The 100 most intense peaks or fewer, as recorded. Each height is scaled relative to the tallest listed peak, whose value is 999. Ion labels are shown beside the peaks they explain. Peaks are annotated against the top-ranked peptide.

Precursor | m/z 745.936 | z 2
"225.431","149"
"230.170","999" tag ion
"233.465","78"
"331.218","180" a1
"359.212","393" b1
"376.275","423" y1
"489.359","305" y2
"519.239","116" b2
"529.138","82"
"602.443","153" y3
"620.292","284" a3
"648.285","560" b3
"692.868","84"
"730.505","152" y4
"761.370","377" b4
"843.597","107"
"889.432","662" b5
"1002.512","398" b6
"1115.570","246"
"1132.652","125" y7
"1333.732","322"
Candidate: [TMT6plex]-EC[Carbamidomethyl]EIQLLK[TMT6plex], secure, 99%
Modifications: a TMT 6/10/11-plex tag on the N-terminus, carbamidomethylation on C2 and a TMT 6/10/11-plex tag on K8; Formula: C60[13C]8H117N13[15N]2O19S; Intensity explained: 83%; Bond coverage: 7 of 7; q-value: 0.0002; Precursor neutral mass: 1489.857 Da; Peptide ends: one end was not made by the enzyme

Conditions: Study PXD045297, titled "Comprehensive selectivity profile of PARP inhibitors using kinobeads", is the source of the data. Organism(s): Homo sapiens. Recorded for this sample: material: lysate mix of HEK293, K-562, HepG2 cells and placenta; method: kinobeads pull-down, TMT labelled. Digestion: trypsin.